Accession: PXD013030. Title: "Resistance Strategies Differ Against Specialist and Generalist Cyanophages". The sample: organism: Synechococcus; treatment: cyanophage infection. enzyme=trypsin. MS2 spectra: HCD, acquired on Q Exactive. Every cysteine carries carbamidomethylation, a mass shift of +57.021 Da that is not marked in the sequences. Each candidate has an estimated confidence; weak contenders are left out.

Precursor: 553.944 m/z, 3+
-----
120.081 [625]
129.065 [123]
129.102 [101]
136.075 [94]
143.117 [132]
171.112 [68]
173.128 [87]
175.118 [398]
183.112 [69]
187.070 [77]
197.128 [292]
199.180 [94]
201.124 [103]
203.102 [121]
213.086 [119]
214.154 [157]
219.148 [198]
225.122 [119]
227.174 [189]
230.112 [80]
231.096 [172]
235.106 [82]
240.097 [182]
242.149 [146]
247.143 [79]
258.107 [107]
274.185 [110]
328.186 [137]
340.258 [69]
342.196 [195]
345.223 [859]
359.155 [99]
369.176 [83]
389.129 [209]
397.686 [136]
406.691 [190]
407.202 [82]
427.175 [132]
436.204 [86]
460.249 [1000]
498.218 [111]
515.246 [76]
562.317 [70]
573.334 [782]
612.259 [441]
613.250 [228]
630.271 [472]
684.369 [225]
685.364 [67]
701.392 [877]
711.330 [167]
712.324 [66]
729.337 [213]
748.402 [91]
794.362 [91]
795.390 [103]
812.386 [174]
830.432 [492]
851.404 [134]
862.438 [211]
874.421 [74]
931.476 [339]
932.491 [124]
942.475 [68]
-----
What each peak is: 175.118 y1 +R; 345.223 y3 +GL; 460.249 y4 +D; 573.334 y5 +I; 701.392 y6 +Q; 830.432 y7 +E; 931.476 y8 +T; 242.149 b2 +QL; 515.246 b5 +SDA; 630.271 b6 +D; 729.337 b7 +V; 684.369 y6-17; 342.196 y6-18^2; 225.122 b2-17; 498.218 b5-17; 612.259 b6-18; 613.250 b6-17; 711.330 b7-18; 214.154 a2; 143.117 int(GL-28); 171.112 int(GL); 173.128 int(LS-28); 183.112 int(LS-18); 187.070 int(DA); 201.124 int(LS); 203.102 int(TE-28); 213.086 int(TE-18); 230.112 int(EQ-28); 231.096 int(TE); 240.097 int(EQ-18); 258.107 int(EQ); 359.155 int(TEQ); 389.129 int(SDAD)
Best candidate: QLSDADVTEQIDGLR (prob. 99%)
Molecular formula: C68H114N20O28; Explained intensity: 68%; Backbone bonds with an ion: 10 of 14; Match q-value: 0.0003; Precursor neutral mass: 1658.810 Da